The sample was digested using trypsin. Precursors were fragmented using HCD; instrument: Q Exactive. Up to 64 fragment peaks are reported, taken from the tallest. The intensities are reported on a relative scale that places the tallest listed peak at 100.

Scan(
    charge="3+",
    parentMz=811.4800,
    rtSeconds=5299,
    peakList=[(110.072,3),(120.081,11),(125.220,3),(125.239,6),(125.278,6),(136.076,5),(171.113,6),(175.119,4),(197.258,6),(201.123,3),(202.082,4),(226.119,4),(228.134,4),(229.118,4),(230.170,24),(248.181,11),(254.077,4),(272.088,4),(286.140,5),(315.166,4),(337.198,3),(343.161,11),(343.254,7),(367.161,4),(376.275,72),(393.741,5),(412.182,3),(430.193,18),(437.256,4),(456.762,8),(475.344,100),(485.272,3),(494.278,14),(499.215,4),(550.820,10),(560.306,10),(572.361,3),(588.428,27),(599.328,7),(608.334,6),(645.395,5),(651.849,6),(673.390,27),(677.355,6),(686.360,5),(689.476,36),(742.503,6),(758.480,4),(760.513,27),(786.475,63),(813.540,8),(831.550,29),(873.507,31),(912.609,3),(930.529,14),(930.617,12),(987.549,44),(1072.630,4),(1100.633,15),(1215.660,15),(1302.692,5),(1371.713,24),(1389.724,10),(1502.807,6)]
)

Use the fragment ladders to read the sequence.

Precursor at m/z 811.4800 and 3+, hence neutral mass 2431.418 Da.

y ions read from the C-terminal end; the starting point is water plus a proton (19.018):
y1 376.275: +357.257 = K(+229.16)
y2 475.344: +99.069 = V
y3 588.428: +113.084 = L/I
y4 689.476: +101.048 = T
y5 760.513: +71.037 = A
y6 831.550: +71.037 = A
y7 930.617: +99.067 = V
Difference between MH+ and the last y ion: 1501.81 = unidentified residues

b ions, from the N-terminus, starting at a proton (1.007):
b1 343.254: +342.247 = L/I with the terminal +229.16
b3 560.306: +217.052 = a gap consistent with C(+57.02) + G
b4 673.390: +113.084 = L/I
b5 786.475: +113.085 = L/I
b6 873.507: +87.032 = S
b7 930.529: +57.022 = G
b8 987.549: +57.020 = G
b9 1100.633: +113.084 = L/I
b10 1215.660: +115.027 = D
b11 1302.692: +87.032 = S
b12 1389.724: +87.032 = S
b13 1502.807: +113.083 = L/I

Sequence with mass gaps: [TMT6plex]-L[217.052 Da]LLSGGLDSSLVAATLVK[TMT6plex]. Leu and Ile weigh the same, so both are written L.

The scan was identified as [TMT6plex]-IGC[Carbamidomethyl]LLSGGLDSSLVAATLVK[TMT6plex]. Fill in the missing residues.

217.052 = GC[Carbamidomethyl] (calculated 217.052)
Its calculated mass is 2431.413 Da, and the precursor gives 2431.418.

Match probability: 0.99
Assignments:
171.113 → GL internal
201.123 → LS internal
202.082 → SGG internal
228.134 → GGL internal
229.118 → LD internal
230.170 → tag ion
286.140 → GLD internal
315.166 → LSGG internal
343.161 → GGLD internal
343.254 → b1
376.275 → y1
475.344 → y2
560.306 → b3
588.428 → y3
645.395 → a4
673.390 → b4
689.476 → y4
742.503 → y5-H2O
758.480 → a5
760.513 → y5
786.475 → b5
813.540 → y6-H2O
831.550 → y6
873.507 → b6
912.609 → y7-H2O
930.529 → b7
930.617 → y7
987.549 → b8
1100.633 → b9
1215.660 → b10
1302.692 → b11
1371.713 → b12-H2O
1389.724 → b12
1502.807 → b13